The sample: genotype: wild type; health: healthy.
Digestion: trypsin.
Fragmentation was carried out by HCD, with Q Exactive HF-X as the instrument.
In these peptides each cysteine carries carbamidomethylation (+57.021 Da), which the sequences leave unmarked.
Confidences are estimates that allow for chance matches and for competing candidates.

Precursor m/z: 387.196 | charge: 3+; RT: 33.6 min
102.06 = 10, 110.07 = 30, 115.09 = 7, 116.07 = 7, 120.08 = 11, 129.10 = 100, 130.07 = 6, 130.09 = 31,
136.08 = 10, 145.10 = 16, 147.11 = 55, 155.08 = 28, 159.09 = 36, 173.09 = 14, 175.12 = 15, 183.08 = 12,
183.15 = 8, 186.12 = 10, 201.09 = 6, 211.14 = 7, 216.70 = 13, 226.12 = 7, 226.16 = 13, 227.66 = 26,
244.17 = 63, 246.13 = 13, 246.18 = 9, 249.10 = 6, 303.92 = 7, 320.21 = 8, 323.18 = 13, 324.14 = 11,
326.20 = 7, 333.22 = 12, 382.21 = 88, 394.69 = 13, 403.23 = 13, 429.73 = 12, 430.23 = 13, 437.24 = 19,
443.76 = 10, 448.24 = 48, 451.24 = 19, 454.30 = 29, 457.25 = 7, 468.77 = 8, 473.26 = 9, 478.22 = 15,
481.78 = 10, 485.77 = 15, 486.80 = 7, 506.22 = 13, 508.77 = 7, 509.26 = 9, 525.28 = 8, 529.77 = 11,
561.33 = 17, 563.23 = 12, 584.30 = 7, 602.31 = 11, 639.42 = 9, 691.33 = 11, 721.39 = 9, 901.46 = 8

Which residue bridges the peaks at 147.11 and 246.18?
That is a gap of 99.07, so it matches valine (V) (residue mass 99.07).

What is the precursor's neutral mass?
The value is 1158.566 Da, the product of (m/z − 1.00728) and 3.

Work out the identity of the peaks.
147.11,y1 +K
246.18,y2 +V
721.39,y6
429.73,y7++ +H
529.77,y9++ +AE
173.09,b2 +TA
129.10,y1-H2O
130.09,y1-NH3
155.08,b2-H2O
145.10,a2
102.06,imm E
110.07,imm H
120.08,imm F

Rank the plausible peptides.
- TAEHFQEAVK (very strong)

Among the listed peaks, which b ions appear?
b2.